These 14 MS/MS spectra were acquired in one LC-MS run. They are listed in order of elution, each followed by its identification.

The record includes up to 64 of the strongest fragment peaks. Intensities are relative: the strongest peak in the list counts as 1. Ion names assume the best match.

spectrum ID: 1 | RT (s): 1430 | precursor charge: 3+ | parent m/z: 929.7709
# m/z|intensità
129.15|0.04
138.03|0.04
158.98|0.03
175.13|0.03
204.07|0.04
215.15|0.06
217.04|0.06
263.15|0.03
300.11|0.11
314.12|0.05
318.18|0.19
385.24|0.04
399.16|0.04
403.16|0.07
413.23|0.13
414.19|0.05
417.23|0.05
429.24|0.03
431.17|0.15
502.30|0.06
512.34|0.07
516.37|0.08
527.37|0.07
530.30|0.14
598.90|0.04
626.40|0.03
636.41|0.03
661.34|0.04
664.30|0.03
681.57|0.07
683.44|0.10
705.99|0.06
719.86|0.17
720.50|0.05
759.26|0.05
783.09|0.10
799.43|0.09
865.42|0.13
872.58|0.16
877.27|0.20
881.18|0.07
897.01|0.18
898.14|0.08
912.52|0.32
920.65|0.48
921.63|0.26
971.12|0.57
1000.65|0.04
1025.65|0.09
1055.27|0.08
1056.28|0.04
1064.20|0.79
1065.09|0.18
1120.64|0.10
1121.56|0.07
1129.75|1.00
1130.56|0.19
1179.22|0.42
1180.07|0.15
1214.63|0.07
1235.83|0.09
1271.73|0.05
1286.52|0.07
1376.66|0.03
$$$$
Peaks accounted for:
- 1129.75: y20++
- 1064.20: y19++
- 971.12: y18++
- 920.65: y17++
- 1179.22: y21++
- 877.27: y16++
- 318.18: b3
- 431.17: b4
- 530.30: b5
- 413.23: b4-H2O or y4-NH3
- 300.11: b3-H2O
- 1120.64: y20-H2O++
- 683.44: y6
- 1235.83: y22++
- 527.37: y5
- 512.34: b5-H2O
- 217.04: b2
- 129.15: y1-H2O
- 661.34: b6
- 204.07: y2
- 158.98: immonium W
Possible sequences:
- TDTLVMWTSGSSQNDTHKDRPPEGK, confident, 99%

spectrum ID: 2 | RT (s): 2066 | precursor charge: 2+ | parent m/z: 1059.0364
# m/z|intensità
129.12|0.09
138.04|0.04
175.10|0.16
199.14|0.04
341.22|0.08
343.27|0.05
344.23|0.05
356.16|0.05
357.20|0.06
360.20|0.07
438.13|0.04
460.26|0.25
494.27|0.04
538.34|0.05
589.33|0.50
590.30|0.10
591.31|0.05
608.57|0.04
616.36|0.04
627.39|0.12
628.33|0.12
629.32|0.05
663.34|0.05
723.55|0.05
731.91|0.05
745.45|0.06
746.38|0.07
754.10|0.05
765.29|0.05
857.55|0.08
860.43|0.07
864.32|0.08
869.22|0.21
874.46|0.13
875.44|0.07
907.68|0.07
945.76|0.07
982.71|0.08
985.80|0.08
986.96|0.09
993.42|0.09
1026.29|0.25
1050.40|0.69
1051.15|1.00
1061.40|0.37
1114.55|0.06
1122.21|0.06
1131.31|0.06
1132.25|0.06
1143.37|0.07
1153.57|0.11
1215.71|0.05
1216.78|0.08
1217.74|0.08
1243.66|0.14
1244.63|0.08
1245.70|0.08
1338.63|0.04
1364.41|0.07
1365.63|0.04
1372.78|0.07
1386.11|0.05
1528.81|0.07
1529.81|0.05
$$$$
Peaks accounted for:
- 1050.40: precursor-H2O++
- 589.33: y5
- 460.26: y4
- 175.10: y1
- 1243.66: b11
- 874.46: y8
- 590.30: y5 isotope
- 129.12: a1
- 857.55: b7
- 1244.63: b11 isotope
- 1528.81: b14
- 875.44: y8 isotope
- 357.20: b3
- 1114.55: b10
- 356.16: y3-NH3
- 1215.71: a11
- 1529.81: b14 isotope
- 494.27: b4
Possible sequences:
- RISHSLYSGIEGLDESPTR, fairly confident, 90%

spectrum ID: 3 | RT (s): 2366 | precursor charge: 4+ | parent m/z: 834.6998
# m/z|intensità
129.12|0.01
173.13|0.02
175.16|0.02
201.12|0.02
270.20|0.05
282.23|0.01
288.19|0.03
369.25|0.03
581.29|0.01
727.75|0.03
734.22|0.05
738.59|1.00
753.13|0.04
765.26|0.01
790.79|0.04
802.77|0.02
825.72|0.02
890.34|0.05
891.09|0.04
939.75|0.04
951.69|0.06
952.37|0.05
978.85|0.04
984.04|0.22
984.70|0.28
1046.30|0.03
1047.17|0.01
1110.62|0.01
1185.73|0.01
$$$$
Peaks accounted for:
- 984.04: y27+++
- 951.69: y26+++
- 270.20: b3-H2O
- 790.79: y21+++
- 369.25: b4-H2O
- 288.19: b3
- 201.12: b2
- 175.16: y1
- 173.13: a2
- 581.29: b6
Possible sequences:
- SISVPPSPSDIPPPGPPRPFPPRRPHTPAER, fairly confident, 90%

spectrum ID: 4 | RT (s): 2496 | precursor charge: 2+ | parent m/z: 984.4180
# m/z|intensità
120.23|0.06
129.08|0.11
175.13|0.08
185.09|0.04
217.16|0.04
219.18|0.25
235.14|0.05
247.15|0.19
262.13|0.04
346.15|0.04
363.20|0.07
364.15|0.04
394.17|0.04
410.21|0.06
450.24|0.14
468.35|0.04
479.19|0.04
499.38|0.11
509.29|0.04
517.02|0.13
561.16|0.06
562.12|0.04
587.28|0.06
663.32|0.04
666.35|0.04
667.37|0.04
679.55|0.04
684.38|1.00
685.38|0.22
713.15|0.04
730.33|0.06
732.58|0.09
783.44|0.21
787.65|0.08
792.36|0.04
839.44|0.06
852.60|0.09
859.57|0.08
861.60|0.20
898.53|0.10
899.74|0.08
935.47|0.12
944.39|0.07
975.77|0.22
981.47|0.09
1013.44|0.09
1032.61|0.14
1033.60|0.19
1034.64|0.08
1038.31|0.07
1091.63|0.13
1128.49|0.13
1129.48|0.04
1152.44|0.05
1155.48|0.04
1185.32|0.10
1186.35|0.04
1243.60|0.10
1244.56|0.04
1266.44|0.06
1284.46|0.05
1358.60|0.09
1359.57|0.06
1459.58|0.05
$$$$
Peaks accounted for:
- 684.38: y6
- 219.18: a2
- 685.38: y6 isotope
- 783.44: y7
- 861.60: y15++
- 247.15: b2
- 450.24: y4
- 1128.49: y10
- 898.53: y8
- 1243.60: y11
- 1185.32: b10
- 1358.60: y12
- 1013.44: y9
- 175.13: y1
- 363.20: y3
- 587.28: y5
- 120.23: immonium F
- 1359.57: y12 isotope
- 730.33: y13++
- 1266.44: b11-H2O
- 1459.58: y13
- 1284.46: b11
- 1244.56: y11 isotope
- 262.13: y2
- 1129.48: y10 isotope
- 666.35: y6-H2O
- 509.29: b4
- 1186.35: b10 isotope
- 394.17: b3
- 346.15: y3-NH3
Possible sequences:
- VFFDTDDDDDVPHSTSR, confident, 99%

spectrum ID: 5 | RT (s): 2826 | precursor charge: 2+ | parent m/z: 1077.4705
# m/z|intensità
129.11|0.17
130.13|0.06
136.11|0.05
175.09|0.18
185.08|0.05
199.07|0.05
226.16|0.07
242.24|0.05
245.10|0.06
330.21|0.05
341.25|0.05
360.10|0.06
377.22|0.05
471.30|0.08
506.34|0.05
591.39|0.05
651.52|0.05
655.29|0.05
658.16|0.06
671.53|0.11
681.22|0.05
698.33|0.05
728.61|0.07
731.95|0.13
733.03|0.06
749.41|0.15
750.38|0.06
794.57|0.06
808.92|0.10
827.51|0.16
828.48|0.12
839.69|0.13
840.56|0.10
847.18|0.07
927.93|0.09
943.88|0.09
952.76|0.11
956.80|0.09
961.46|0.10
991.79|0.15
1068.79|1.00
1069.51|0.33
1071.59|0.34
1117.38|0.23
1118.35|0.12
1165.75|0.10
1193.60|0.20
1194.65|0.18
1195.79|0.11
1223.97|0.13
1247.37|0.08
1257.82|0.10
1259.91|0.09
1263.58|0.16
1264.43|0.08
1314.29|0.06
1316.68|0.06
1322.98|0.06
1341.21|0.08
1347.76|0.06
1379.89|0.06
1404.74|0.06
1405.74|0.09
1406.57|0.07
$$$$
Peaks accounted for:
- 1068.79: precursor-H2O++
- 1193.60: b9
- 175.09: y1
- 1194.65: b9 isotope
- 749.41: y6
- 961.46: y8
- 1405.74: b11
- 1406.57: b11 isotope
- 750.38: y6 isotope
- 377.22: y3
- 136.11: immonium Y
- 506.34: y4
Possible sequences:
- QYSSYNFFRPDNEEAMR, fairly confident, 90%

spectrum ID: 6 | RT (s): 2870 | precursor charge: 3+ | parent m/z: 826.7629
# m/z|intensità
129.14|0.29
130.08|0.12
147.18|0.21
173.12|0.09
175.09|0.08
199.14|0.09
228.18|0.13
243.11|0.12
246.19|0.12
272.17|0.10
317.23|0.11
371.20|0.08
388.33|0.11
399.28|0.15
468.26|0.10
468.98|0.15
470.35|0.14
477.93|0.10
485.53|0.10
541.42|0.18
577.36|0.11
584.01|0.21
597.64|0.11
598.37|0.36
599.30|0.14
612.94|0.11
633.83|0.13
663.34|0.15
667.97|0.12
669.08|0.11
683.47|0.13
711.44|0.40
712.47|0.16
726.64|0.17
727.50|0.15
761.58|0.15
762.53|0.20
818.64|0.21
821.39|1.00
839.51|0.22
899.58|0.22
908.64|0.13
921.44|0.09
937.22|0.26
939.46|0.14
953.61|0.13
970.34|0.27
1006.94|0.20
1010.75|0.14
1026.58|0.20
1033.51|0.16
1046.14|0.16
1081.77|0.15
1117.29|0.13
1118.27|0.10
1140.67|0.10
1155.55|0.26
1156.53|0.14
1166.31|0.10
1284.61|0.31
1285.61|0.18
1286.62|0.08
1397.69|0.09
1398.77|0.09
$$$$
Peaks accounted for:
- 711.44: b6
- 598.37: b5
- 1284.61: y12
- 129.14: a1 or y1-H2O
- 1155.55: y11
- 899.58: b15-H2O++
- 839.51: b7
- 147.18: y1
- 1026.58: y10
- 541.42: b9++
- 1285.61: y12 isotope
- 1046.14: b18++
- 712.47: b6 isotope
- 663.34: y7
- 1081.77: b19++ or b9
- 399.28: b3
- 761.58: b13-H2O++
- 470.35: b4
- 1010.75: b17++
- 1156.53: y11 isotope
- 939.46: y9
- 599.30: b5 isotope
- 683.47: a6
- 908.64: b15++
- 953.61: b8
- 228.18: y2-H2O
- 1117.29: b20++
- 246.19: y2
- 317.23: y3
- 388.33: y4
- 921.44: y9-H2O
- 1397.69: y13
- 1398.77: y13 isotope
- 371.20: a3 or y4-NH3
Possible sequences:
- REIAQLKNQLEESEFTCAAAVK, confident, 99%

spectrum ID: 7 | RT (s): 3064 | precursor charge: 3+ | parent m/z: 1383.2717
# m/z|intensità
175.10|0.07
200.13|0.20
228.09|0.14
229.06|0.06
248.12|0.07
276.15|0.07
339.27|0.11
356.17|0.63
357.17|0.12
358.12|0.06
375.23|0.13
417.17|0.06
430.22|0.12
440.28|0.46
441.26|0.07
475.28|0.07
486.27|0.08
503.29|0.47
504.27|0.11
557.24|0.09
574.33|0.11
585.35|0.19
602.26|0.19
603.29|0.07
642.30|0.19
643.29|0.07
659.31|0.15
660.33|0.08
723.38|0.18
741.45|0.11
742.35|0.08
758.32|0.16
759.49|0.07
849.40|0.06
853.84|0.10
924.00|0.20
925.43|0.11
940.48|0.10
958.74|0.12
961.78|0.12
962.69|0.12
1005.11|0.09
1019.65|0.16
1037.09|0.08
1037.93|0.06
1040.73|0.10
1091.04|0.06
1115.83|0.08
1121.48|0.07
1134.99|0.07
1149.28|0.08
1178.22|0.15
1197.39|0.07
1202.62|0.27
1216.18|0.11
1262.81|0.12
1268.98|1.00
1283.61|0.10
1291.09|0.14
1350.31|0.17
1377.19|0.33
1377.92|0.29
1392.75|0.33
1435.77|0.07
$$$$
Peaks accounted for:
- 356.17: b3
- 503.29: b4
- 440.28: y4
- 1377.19: precursor-H2O+++
- 200.13: a2
- 585.35: b5-NH3
- 642.30: b6-NH3 or y12++
- 602.26: b5
- 723.38: y7
- 758.32: b7
- 1178.22: y22++
- 659.31: b6
- 228.09: b2
- 1291.09: b25-H2O++ or y24-H2O++
- 357.17: b3 isotope
- 504.27: b4 isotope
- 741.45: b7-NH3
- 574.33: a5
- 1216.18: y35+++
- 1040.73: y19++
- 1283.61: y12
- 940.48: y17++
- 1005.11: y18++
- 486.27: b4-NH3
- 660.33: b6 isotope
- 603.29: b5 isotope
- 1121.48: a11
- 175.10: y1
- 475.28: a4
- 441.26: y4 isotope
- 1435.77: y27++
- 759.49: b7 isotope
- 1091.04: y20++
Possible sequences:
- NLQFVGVNGGYESPSEDSSTAENSEHESTENEGPEPPAR, fairly confident, 90%

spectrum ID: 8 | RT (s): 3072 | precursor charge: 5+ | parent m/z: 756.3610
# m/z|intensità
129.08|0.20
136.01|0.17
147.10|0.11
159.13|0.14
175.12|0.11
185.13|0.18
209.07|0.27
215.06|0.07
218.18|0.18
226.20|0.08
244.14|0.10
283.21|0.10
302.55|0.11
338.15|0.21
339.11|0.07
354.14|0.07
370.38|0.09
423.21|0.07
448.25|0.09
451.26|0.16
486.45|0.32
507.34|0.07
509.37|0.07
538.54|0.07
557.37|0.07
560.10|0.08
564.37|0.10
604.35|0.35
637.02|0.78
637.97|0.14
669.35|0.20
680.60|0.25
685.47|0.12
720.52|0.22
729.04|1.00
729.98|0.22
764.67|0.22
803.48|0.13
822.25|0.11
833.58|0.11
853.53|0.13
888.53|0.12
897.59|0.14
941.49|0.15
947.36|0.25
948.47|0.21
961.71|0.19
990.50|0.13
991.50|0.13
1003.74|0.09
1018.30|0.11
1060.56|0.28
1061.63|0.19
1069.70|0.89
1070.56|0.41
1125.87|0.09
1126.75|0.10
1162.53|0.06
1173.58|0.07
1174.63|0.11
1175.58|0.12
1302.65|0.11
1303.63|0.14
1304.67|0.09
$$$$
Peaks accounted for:
- 729.04: y15++
- 1069.70: b19++
- 637.02: y13++
- 604.35: y6
- 1060.56: b19-H2O++
- 680.60: y14++
- 129.08: y1-H2O
- 961.71: b17++
- 218.18: y2
- 941.49: b9-H2O
- 1303.63: b12-H2O
- 897.59: b16++
- 990.50: y10
- 803.48: b14++
- 1175.58: y12
- 147.10: y1
- 244.14: b2
- 1304.67: b12-H2O isotope
- 1125.87: b20++
- 560.10: y11++
- 226.20: b2-H2O
- 507.34: y5
Possible sequences:
- DKEAEADLSFQSFHSTQTDLAPSPGKASDIPSSDAK, fairly confident, 90%

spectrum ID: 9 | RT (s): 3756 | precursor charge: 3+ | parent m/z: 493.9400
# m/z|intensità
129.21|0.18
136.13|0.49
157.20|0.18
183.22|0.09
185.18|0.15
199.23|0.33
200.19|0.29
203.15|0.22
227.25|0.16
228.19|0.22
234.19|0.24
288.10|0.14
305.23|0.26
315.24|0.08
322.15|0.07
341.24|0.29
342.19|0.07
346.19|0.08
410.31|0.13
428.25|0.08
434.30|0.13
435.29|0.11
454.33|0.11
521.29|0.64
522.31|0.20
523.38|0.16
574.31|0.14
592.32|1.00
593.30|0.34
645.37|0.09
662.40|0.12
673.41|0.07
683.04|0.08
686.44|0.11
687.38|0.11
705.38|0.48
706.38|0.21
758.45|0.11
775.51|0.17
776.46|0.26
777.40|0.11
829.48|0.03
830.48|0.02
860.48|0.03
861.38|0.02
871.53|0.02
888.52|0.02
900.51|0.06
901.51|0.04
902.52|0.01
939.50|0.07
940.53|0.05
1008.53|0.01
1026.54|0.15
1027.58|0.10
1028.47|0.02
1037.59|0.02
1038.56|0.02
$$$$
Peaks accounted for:
- 592.32: y6
- 521.29: y5
- 136.13: immonium Y
- 705.38: y7
- 593.30: y6 isotope
- 199.23: a2
- 341.24: b3
- 305.23: y3
- 776.46: y8
- 234.19: y2
- 706.38: y7 isotope
- 522.31: y5 isotope
- 129.21: y1-H2O
- 775.51: b7
- 227.25: b2
- 1026.54: y10
- 574.31: y6-H2O
- 434.30: y4
- 777.40: y8 isotope
- 454.33: b4
- 687.38: b6-NH3 or y7-H2O
- 758.45: y8-H2O or b7-NH3
- 686.44: b6-H2O
- 1027.58: y10 isotope
- 939.50: y9
- 888.52: b8
Possible sequences:
- IINISYALASEASK, confident, 99%

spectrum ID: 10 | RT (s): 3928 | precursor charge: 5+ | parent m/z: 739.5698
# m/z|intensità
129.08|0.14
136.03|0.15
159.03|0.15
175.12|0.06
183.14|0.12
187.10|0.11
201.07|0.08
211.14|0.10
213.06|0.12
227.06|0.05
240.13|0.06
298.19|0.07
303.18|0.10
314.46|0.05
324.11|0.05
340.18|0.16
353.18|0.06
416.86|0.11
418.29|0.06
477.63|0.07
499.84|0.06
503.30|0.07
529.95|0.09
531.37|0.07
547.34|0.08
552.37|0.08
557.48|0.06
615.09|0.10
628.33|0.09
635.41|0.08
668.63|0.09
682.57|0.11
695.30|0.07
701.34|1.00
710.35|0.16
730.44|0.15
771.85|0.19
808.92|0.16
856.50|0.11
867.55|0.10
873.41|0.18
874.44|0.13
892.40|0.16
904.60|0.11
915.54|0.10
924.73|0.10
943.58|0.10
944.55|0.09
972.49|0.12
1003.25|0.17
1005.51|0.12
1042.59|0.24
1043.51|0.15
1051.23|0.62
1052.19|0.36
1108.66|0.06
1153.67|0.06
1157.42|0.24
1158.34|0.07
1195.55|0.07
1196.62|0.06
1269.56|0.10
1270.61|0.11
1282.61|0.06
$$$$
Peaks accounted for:
- 701.34: y18+++
- 1051.23: y18++
- 1042.59: b10
- 1157.42: y20++
- 771.85: y20+++
- 873.41: y7
- 710.35: y6
- 159.03: immonium W
- 1043.51: y9
- 136.03: immonium Y
- 874.44: y7 isotope
- 972.49: y8
- 187.10: b2
- 904.60: y15++
- 1269.56: y11
- 303.18: y3
- 943.58: a9
- 547.34: y5
- 635.41: y11++
- 175.12: y1
- 1108.66: y19++
- 418.29: y4
Possible sequences:
- VSTDLLREGAPIEPDPPVSHWKPEAVYYEDGAR, confident, 99%

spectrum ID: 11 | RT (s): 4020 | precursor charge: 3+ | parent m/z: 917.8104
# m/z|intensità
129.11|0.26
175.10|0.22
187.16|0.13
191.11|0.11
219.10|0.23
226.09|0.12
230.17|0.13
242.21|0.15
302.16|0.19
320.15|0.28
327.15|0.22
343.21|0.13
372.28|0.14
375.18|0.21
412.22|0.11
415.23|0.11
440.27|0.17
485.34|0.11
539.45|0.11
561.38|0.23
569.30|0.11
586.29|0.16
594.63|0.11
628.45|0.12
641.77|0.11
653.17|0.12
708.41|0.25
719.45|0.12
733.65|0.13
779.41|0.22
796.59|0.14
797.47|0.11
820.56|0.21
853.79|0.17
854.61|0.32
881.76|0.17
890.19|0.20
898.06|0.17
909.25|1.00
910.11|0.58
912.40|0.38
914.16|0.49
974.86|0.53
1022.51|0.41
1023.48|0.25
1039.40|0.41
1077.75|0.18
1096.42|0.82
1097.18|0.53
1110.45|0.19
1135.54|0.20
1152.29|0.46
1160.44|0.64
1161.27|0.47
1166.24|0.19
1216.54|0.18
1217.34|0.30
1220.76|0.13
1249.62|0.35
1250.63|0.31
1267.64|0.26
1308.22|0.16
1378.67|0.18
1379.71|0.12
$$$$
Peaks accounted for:
- 1096.42: y20++
- 1160.44: y21++
- 974.86: y18++
- 1039.40: y19++
- 320.15: b3
- 1267.64: y23++
- 219.10: b2
- 561.38: b5
- 175.10: y1
- 820.56: y8
- 302.16: b3-H2O
- 1077.75: y10
- 1216.54: y22++
- 853.79: y16++
- 372.28: y3-NH3
- 733.65: y7
- 653.17: y12++
- 628.45: y6-H2O
- 415.23: b4-H2O
- 539.45: y10++
- 191.11: a2
Possible sequences:
- FATLQNELQSSLDVQKESSGVTTLR, confident, 99%

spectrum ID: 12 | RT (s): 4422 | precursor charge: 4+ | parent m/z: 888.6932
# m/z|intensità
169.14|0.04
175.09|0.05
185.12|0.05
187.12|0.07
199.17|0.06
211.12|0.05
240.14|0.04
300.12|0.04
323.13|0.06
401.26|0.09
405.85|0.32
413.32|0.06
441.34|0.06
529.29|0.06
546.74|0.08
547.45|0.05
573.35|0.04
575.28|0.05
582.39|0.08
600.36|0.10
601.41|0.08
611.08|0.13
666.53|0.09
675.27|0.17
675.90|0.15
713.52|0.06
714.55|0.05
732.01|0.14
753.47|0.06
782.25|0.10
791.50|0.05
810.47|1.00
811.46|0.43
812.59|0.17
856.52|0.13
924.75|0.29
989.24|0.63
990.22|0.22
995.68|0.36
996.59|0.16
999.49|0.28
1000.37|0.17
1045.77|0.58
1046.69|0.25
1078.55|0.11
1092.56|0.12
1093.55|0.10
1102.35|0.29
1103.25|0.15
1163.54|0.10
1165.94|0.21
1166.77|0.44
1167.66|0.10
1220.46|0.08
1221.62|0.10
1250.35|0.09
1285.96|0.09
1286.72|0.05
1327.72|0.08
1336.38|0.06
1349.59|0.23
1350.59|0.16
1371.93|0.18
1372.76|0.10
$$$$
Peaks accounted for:
- 810.47: y7
- 989.24: y18++
- 1045.77: y19++
- 1166.77: y21++
- 811.46: y7 isotope
- 995.68: b18++
- 405.85: y7++
- 1102.35: y20++
- 924.75: y17++
- 1349.59: b13
- 1165.94: b21++
- 1371.93: b26++
- 675.27: b13++
- 1350.59: b13 isotope
- 732.01: b14++
- 1092.56: b10 or b20++
- 1163.54: b11
- 782.25: y15++
- 1221.62: y12
- 600.36: y5
- 1285.96: b24++
- 401.26: y3
- 1250.35: b23++
- 1220.46: b12
- 582.39: b11++ or y5-H2O
- 546.74: b10++
- 713.52: y6
- 1336.38: b25++
- 441.34: y8++
- 529.29: y4
- 175.09: y1
- 211.12: b2-NH3
- 575.28: b5
- 791.50: b7
Possible sequences:
- ARAFEDTADDAGELIEERPPFPAATAPLAQPER, confident, 99%

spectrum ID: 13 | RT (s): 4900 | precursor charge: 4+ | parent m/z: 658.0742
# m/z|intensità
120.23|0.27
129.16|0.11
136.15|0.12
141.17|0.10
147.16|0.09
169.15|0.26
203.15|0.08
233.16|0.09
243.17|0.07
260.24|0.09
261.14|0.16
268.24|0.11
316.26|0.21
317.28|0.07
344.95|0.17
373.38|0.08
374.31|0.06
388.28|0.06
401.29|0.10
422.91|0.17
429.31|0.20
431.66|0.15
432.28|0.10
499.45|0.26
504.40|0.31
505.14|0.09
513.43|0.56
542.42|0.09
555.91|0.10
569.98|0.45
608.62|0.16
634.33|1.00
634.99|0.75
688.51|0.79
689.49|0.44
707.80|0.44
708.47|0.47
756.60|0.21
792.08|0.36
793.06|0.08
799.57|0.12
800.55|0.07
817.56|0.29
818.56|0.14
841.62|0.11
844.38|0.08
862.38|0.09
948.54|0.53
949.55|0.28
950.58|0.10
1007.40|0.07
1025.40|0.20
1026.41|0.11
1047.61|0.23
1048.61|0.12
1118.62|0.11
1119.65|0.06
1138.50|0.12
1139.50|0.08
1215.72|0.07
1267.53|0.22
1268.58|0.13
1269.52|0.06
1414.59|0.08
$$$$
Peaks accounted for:
- 634.33: b10++
- 688.51: y6
- 513.43: b8++
- 948.54: y8
- 569.98: b9++
- 689.49: y6 isotope
- 707.80: b11++
- 792.08: b13++
- 817.56: y7
- 949.55: y8 isotope
- 120.23: immonium F
- 1047.61: y9
- 1267.53: b10
- 756.60: b12++
- 1025.40: b8
- 344.95: y6++
- 608.62: y11++
- 431.66: b7++
- 818.56: y7 isotope
- 1268.58: b10 isotope
- 1048.61: y9 isotope
- 136.15: immonium Y
- 799.57: y7-H2O
- 1138.50: b9
- 129.16: y1-H2O
- 841.62: b14++
- 1026.41: b8 isotope
- 1118.62: y10
- 147.16: y1
- 862.38: b7
- 260.24: y2
- 1414.59: b11
- 373.38: y3
- 844.38: b7-H2O
- 1139.50: b9 isotope
- 243.17: y2-NH3
- 1215.72: y11
- 1007.40: b8-H2O
- 388.28: b6++
- 1119.65: y10 isotope
Possible sequences:
- HQHEENSYIEFPAVMEPAFIIK, confident, 99%

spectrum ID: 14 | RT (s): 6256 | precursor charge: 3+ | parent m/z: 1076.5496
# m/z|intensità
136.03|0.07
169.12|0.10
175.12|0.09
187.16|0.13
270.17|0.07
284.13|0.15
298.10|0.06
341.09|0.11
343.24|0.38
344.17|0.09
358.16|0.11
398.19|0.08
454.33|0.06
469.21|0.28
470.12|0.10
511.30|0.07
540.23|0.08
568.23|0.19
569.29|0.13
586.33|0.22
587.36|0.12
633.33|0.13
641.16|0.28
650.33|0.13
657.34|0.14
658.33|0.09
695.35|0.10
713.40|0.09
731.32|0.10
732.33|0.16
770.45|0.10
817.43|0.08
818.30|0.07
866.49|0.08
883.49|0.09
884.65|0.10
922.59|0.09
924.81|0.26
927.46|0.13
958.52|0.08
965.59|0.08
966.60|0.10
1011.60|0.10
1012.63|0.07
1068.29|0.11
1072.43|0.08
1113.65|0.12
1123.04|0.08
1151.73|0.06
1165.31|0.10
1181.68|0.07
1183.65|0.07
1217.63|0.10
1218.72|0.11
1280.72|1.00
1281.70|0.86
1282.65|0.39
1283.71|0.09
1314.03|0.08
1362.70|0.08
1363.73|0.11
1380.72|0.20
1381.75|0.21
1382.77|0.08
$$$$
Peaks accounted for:
- 1280.72: y12
- 1281.70: y12 isotope
- 343.24: y3
- 641.16: y12++
- 924.81: y18++ or b20++
- 586.33: y5
- 1381.75: b15 isotope
- 1380.72: b15
- 568.23: y5-H2O
- 657.34: y6
- 927.46: b10
- 187.16: a2
- 1113.65: y22-H2O++
- 770.45: y7
- 1011.60: y9
- 731.32: b8
- 175.12: y1
- 883.49: y8
- 713.40: b8-H2O
- 1123.04: y22++
- 965.59: b21-H2O++
- 866.49: y8-NH3
- 511.30: y4-H2O
- 1012.63: y9 isotope
- 1183.65: y11
Possible sequences:
- TLDGEAGSPVGPDALPADGQVPATQLLAGWPAR, fairly confident, 90%

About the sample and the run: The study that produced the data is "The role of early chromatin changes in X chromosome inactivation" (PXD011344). The material is from Mus musculus. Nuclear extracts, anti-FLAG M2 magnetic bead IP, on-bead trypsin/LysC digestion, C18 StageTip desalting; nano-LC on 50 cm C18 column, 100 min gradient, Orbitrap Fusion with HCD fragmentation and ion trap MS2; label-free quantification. Conditions of this sample: strain: TX1072 female embryonic stem cell line or derived clone; material: embryonic stem cell nuclear extract; extract: anti-FLAG immunoprecipitation, on-bead digest. The peptides result from digestion with trypsin. MS/MS on Orbitrap Fusion, fragmentation by HCD. Fragments were measured at unit resolution, so match them within 0.5 m/z.